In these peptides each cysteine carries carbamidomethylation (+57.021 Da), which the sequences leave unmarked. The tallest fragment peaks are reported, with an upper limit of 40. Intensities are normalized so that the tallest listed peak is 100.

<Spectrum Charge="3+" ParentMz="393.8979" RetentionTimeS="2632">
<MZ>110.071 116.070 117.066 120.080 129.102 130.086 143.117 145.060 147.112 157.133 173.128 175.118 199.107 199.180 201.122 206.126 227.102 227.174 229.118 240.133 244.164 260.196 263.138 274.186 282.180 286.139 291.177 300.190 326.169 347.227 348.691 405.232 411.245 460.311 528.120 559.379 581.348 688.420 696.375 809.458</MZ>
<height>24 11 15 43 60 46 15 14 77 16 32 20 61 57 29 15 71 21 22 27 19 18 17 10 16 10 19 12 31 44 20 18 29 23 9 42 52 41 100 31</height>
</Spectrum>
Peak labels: y6 696.38 | y5 581.35 | y7 809.46 | y3 411.25 | b3-H2O 240.13 | imm(H) 110.07 | y1 175.12 | y6++ 348.69 | y5++ 291.18 | y7++ 405.23 | a2 117.07 | y3++ 206.13 | b2 145.06 | internal LDG 286.14 | y2 274.19
Likeliest peptide: GSLLLDGIHVR
Estimated confidence: 0.99
Molecular formula: C52H90N16O15
Source protein: 2-oxoglutarate dehydrogenase, mitochondrial (LOC116302567, A0A6P8ILR2)
Specificity: one end was not made by the enzyme

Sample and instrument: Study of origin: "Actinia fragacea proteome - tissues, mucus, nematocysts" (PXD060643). The sample originates from Actinia fragacea. Cleavage enzyme: trypsin. Fragmentation was carried out by HCD, with Q Exactive HF as the instrument.